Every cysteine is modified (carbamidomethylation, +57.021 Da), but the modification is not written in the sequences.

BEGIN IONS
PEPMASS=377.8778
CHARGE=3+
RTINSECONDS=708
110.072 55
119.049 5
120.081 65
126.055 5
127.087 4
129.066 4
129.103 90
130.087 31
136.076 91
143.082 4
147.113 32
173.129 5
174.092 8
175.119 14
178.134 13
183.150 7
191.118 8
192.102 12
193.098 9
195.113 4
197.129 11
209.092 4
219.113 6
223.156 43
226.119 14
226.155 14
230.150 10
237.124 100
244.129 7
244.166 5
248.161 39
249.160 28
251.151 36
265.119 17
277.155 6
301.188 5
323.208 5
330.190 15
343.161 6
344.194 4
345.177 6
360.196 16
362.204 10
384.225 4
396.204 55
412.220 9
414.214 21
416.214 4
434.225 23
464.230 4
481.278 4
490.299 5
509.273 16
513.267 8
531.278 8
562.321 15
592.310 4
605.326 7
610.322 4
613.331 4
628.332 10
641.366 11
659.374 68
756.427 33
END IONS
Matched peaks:
mz,ion
110.072,H immonium
129.103,y1-H2O+
130.087,y1-NH3+
136.076,Y immonium
147.113,y1+
223.156,a2+
230.150,y2-H2O+
248.161,y2+
251.151,b2+
344.194,y3-H2O+
345.177,y3-NH3+
362.204,y3+
396.204,b3-H2O+
414.214,b3+
434.225,b7-NH3++
490.299,y4+
605.326,y5+
Match: HIYIDKNTK
Certainty: firm, 99%
Competing matches: none in contention
Mods: none
Molecular formula: C51H82N14O15
Bond coverage: 7 of 8
From protein: Succinate--CoA ligase [ADP/GDP-forming] subunit alpha, mitochondrial (Suclg1, Q9WUM5)
Residues: 49-57
Measured neutral mass: 1130.612 Da
Residues whose order the peaks leave open: H1-I2

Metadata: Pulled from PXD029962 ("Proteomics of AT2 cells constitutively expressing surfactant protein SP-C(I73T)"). Material from Mus musculus was analysed. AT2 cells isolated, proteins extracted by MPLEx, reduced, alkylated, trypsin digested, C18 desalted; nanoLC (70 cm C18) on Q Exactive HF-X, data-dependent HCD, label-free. Sample conditions: strain: C57BL/6J; material: isolated lung alveolar type 2 cells; genotype: Sftpc I73T knock-in (I73T/CreERT). Digestion: trypsin. MS/MS fragmentation: HCD.